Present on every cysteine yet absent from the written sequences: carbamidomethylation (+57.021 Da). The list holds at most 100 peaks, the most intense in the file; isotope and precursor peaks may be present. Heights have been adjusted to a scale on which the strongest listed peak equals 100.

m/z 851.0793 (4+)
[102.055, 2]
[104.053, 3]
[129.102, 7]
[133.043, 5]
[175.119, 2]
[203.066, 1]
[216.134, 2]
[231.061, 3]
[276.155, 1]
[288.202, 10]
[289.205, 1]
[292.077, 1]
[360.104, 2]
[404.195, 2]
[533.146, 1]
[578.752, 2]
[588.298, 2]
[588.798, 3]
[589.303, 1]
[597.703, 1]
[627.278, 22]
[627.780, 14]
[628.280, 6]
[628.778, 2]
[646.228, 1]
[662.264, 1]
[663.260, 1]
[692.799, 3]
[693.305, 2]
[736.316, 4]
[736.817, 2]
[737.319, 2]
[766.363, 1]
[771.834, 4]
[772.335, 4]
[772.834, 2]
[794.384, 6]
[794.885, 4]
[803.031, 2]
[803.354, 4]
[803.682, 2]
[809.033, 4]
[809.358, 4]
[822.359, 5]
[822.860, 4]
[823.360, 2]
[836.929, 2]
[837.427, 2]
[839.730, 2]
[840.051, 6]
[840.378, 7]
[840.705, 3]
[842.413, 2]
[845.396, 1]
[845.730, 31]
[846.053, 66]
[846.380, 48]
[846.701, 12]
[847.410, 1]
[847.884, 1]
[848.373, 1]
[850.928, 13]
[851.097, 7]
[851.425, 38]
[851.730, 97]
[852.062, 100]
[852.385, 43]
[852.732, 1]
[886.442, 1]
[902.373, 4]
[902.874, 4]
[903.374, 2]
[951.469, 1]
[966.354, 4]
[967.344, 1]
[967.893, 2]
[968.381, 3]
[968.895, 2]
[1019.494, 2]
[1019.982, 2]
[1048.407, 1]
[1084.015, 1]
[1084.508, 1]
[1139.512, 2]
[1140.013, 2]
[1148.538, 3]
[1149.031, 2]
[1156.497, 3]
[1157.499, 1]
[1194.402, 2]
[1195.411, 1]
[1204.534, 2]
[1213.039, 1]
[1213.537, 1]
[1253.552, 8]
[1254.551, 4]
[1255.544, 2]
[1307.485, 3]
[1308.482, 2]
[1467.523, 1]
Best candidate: DDESSKPCCDLCMCTASMPPQCHCADIR (0.99)
Mods: only the fixed ones; Elemental formula: C130H209N41O50S8; Precursor mass error: +1.3 ppm
Marked peaks:
- imm E, 102.06
- imm M, 104.05
- imm C(cam), 133.04
- y1, 175.12
- a2, 203.07
- b2, 231.06
- y2, 288.20
- y2 isotope, 289.21
- b3, 360.10
- int PCCD, 533.15
- y9 2+, 578.75
- b10 2+, 597.70
- y10 2+, 627.28
- y10 2+ isotope, 627.78
- y10 2+ 2nd isotope, 628.28
- y10 2+ 3rd isotope, 628.78
- int PCCDL, 646.23
- b6, 662.26
- y11 2+, 692.80
- y11 2+ isotope, 693.31
- y12 2+, 736.32
- y12 2+ isotope, 736.82
- y12 2+ 2nd isotope, 737.32
- y13 2+, 771.83
- y13 2+ isotope, 772.34
- y13 2+ 2nd isotope, 772.83
- y14 2+, 822.36
- y14 2+ isotope, 822.86
- y14 2+ 2nd isotope, 823.36
- y15 2+, 902.37
- y15 2+ isotope, 902.87
- y15 2+ 2nd isotope, 903.37
- y16 2+, 967.89
- y9, 1156.50
- y9 isotope, 1157.50
- b10, 1194.40
- b10 isotope, 1195.41
- y10, 1253.55
- y10 isotope, 1254.55
- y10 2nd isotope, 1255.54
- b11, 1307.49
- b11 isotope, 1308.48
- b12, 1467.52

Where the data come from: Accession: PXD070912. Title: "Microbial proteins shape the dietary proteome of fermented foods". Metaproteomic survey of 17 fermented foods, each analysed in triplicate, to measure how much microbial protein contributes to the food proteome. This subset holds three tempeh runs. Conditions of this sample: material: tempeh; extract: SDS lysate, S-Trap tryptic peptides. Protein digestion was performed with trypsin. Fragmentation: HCD; instrument: Orbitrap Exploris 480.